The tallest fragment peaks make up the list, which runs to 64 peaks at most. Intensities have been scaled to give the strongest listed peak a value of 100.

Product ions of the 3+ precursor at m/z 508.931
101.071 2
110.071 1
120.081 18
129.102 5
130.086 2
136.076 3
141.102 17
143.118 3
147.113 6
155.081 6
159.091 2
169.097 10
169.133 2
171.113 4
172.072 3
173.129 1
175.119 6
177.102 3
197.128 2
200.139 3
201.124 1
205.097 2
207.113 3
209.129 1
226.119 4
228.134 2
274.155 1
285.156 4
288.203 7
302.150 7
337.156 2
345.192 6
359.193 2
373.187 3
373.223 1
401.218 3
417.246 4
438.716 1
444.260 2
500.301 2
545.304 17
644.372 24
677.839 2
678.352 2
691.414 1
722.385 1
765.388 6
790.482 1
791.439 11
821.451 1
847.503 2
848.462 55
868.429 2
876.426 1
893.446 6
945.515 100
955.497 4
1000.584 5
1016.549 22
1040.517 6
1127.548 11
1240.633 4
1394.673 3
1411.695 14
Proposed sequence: IGNLSFQSYRPN(deam)K
Confidence in the match: fairly confident, 95%
Modified residues: deamidation on N12
Molecular formula: C68H105N19O21
Explained intensity: 23%
Backbone bonds with an ion: 10 of 12
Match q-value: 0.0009
Source protein: Cytochrome f (petA, Q3C1I8)
Protein positions: 132-144
Order not fixed by the main ion series: Y9-R10, P11-N12
Marked peaks: 147.113: y1; 359.193: y3; 678.352: y5; 765.388: y6; 893.446: y7; 1040.517: y8; 1127.548: y9; 1240.633: y10; 677.839: y11 2+; 1411.695: y12; 171.113: b2; 285.156: b3; 129.102: y1-H2O; 130.086: y1-NH3; 876.426: y7-NH3; 438.716: y7-NH3 2+; 1394.673: y12-NH3; 143.118: a2; 101.071: Imm-Q; 120.081: Imm-F; 136.076: Imm-Y

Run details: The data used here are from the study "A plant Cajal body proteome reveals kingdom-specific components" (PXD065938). Taxonomy: Nicotiana benthamiana. The study isolates plant Cajal bodies from Nicotiana benthamiana leaves by fluorescence-activated nuclei and particle sorting of coilin-GFP-labelled particles and profiles them by label-free proteomics against nuclear input and negative-control samples. TurboID proximity labelling with Cajal body proteins as baits, against free TurboID, complements the isolated proteome. The deposited runs are search-engine peak list partitions, each pooling spectra from all samples of one experiment. Recorded for this sample: material: leaf nuclear fractions and isolated Cajal bodies; extract: fluorescence-activated sorted nuclei and particles, crosslink reversed; method: label-free, Orbitrap Exploris 480, top20 HCD; pooled peak list. Proteolysis: trypsin. Charge deconvolution was applied to those fragments whose charge was readable.